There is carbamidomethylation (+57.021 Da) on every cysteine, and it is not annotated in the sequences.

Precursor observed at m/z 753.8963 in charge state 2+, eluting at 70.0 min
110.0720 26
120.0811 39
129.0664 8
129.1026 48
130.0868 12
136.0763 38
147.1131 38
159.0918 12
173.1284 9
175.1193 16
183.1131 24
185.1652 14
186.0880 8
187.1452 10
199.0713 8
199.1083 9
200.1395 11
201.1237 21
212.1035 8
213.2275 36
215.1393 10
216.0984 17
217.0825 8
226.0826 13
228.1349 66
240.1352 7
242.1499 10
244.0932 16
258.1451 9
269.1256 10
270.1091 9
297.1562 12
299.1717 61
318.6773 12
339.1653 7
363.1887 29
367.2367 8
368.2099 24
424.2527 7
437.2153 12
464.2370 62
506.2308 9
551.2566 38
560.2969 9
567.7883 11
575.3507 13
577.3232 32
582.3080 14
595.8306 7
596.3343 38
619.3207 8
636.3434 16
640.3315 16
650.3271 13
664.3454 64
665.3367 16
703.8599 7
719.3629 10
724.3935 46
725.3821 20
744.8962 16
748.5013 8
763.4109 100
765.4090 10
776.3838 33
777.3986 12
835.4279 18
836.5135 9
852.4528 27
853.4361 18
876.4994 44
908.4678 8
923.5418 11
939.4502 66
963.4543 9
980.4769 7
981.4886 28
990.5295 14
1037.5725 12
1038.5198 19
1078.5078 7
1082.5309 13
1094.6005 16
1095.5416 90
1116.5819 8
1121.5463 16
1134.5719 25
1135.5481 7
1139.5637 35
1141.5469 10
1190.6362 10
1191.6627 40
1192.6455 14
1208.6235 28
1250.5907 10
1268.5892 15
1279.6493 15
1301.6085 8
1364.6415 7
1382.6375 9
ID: LNALGVYGHYFRP, 0.99
Mods: none | Mass error: +0.1 ppm | Explained intensity: 28% | Cleavages seen: 8 of 12 | Protein match: Apolipoprotein A-II (apoa2, B3DFP9) | Residues: 104-116 | Organism: Danio rerio | Measured neutral mass: 1505.778 Da | Order not shown by the fragments: L1-N2, Y10-P13
Matched peaks: 1095.5416: y9 | 939.4502: y7 | 228.1349: b2 | 299.1717: b3 | 120.0811: Imm-F | 136.0763: Imm-Y | 776.3838: y6 | 1208.6235: y10 | 110.0720: Imm-H | 1038.5198: y8 | 744.8962: prec-H2O^2 | 640.3315: y11^2 | 1279.6493: y11 | 582.3080: y4 | 200.1395: a2 | 719.3629: y5 | 242.1499: internal ALG | 908.4678: b9-NH3 | 1078.5078: y9-NH3

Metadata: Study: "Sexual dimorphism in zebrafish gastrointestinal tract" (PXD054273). The sample is from Danio rerio. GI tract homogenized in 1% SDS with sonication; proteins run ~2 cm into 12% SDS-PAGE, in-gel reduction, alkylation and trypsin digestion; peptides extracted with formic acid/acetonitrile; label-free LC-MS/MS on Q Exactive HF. The protein sample was treated with trypsin for digestion. For these measurements the instrument was Q Exactive HF and fragmentation was done by HCD.